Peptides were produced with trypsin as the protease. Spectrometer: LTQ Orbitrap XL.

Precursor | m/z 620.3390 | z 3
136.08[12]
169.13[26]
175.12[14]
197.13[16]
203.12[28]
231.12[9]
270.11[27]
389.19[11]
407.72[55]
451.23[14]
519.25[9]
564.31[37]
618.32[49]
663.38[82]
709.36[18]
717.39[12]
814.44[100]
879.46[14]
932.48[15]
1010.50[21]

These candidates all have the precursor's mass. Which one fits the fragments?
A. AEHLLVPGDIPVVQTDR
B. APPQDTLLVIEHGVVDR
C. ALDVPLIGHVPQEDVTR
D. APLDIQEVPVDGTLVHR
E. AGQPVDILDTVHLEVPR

It's A: AEHLLVPGDIPVVQTDR.

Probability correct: 0.99
Assigned peaks:
internal-VP-CO 169.13
y1 175.12
internal-VP 197.13
internal-PGD 270.11
y7++ 407.72
b4 451.23
y4 519.25
b5 564.31
y5 618.32
b6 663.38
y6 717.39
y7 814.44
b9 932.48